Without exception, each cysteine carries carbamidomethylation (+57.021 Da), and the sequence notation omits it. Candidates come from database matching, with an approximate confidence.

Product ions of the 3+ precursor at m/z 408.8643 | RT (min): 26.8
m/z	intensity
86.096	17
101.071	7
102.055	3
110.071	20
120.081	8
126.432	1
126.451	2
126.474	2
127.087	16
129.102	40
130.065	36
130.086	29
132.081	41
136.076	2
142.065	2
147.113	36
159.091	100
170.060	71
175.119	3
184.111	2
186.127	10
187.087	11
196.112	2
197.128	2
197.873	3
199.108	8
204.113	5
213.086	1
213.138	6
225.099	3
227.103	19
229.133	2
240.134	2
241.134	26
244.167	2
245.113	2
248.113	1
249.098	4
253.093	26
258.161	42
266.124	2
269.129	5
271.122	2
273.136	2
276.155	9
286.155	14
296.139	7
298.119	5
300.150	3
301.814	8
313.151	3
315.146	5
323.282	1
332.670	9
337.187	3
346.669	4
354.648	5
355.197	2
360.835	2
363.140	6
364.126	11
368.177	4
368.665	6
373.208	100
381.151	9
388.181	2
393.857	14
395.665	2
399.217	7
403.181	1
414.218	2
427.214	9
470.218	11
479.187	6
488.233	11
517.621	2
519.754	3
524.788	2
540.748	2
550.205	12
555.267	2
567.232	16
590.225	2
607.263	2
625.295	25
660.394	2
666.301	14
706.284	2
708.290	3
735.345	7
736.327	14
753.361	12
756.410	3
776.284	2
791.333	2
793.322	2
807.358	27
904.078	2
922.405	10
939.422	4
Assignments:
101.07 → imm. Q
102.06 → imm. E
110.07 → imm. H
129.10 → y1-H2O
130.09 → y1-NH3
147.11 → y1
159.09 → imm. W
199.11 → PE-CO internal
213.09 → DP internal
225.10 → HD-CO internal
227.10 → PE internal
253.09 → HD internal
258.16 → a2
266.12 → QH internal
276.16 → y2
286.16 → b2
313.15 → y5 2+
315.15 → WQ internal
355.20 → y3-H2O
368.18 → y6-H2O 2+
368.67 → y6-NH3 2+
373.21 → y3
381.15 → QHD internal
470.22 → y7 2+
479.19 → HDPE internal
488.23 → y4
519.75 → y8 2+
567.23 → WQHD internal
625.30 → y5
735.35 → y6-H2O
736.33 → y6-NH3
753.36 → y6
922.41 → y7-NH3
939.42 → y7
Shortlist:
1. WVWQHDPEK [0.99]
Share of listed intensity explained: 56%; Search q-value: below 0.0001; Protein: Uncharacterized protein (SMACR_07760, A0A8S8ZPT6); Protein positions: 425-433; Protein's organism: Sordaria macrospora

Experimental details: Sample source (organism): Sordaria macrospora. Sample conditions: strain: R19027 (wild type); genotype: wild type; genome: PRJNA391581; material: mycelium; time: 7 days; medium: BMM liquid medium; method: trypsin digestion, pH 8. Digest: trypsin.